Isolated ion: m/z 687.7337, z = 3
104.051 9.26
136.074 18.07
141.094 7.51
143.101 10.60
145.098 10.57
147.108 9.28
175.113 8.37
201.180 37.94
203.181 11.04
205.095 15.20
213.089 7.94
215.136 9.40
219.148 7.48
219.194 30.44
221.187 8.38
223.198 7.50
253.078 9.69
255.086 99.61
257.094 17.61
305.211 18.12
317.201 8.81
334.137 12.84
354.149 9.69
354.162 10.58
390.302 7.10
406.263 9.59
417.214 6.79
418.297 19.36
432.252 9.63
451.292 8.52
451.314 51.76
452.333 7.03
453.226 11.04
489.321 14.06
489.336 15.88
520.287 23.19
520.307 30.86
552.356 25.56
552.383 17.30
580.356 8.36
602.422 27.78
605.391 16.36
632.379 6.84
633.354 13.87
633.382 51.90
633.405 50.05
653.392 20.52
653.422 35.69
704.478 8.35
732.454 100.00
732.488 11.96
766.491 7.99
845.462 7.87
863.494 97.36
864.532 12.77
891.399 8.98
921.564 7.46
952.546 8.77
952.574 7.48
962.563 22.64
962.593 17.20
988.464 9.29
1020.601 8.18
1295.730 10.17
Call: [+304.2054]-TNLVMVFGEITTK[+304.2054]
ID confidence: secure, 99%
Also possible: none
Calculated mass: 2060.1801 Da; Error: -0.4 ppm; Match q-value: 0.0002; Order not shown by the fragments: G8-E9
Peak assignments:
104.051 9.26 imm(M)
136.074 18.07 n/a
141.094 7.51 n/a
143.101 10.60 n/a
145.098 10.57 n/a
147.108 9.28 n/a
175.113 8.37 n/a
201.180 37.94 n/a
203.181 11.04 n/a
205.095 15.20 n/a
213.089 7.94 n/a
215.136 9.40 n/a
219.148 7.48 n/a
219.194 30.44 n/a
221.187 8.38 n/a
223.198 7.50 n/a
253.078 9.69 n/a
255.086 99.61 n/a
257.094 17.61 n/a
305.211 18.12 cleaved tag
317.201 8.81 n/a
334.137 12.84 int. FGE
354.149 9.69 n/a
354.162 10.58 n/a
390.302 7.10 n/a
406.263 9.59 b(1)
417.214 6.79 n/a
418.297 19.36 n/a
432.252 9.63 n/a
451.292 8.52 n/a
451.314 51.76 y(1)
452.333 7.03 n/a
453.226 11.04 n/a
489.321 14.06 n/a
489.336 15.88 n/a
520.287 23.19 n/a
520.307 30.86 b(2)
552.356 25.56 y(2)
552.383 17.30 n/a
580.356 8.36 n/a
602.422 27.78 n/a
605.391 16.36 a(3)
632.379 6.84 n/a
633.354 13.87 n/a
633.382 51.90 b(3)
633.405 50.05 n/a
653.392 20.52 n/a
653.422 35.69 y(3)
704.478 8.35 n/a
732.454 100.00 b(4)
732.488 11.96 n/a
766.491 7.99 y(4)
845.462 7.87 n/a
863.494 97.36 b(5)
864.532 12.77 n/a
891.399 8.98 n/a
921.564 7.46 n/a
952.546 8.77 n/a
952.574 7.48 y(6)
962.563 22.64 b(6)
962.593 17.20 n/a
988.464 9.29 n/a
1020.601 8.18 n/a
1295.730 10.17 n/a

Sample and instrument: Organism: Arachis hypogaea. Sample conditions: run type: fraction series; material: shell; extract: high-pH reversed-phase peptide fraction; itraq channels: mixed treatment conditions. The proteins were cleaved with trypsin. MS used: TripleTOF 5600.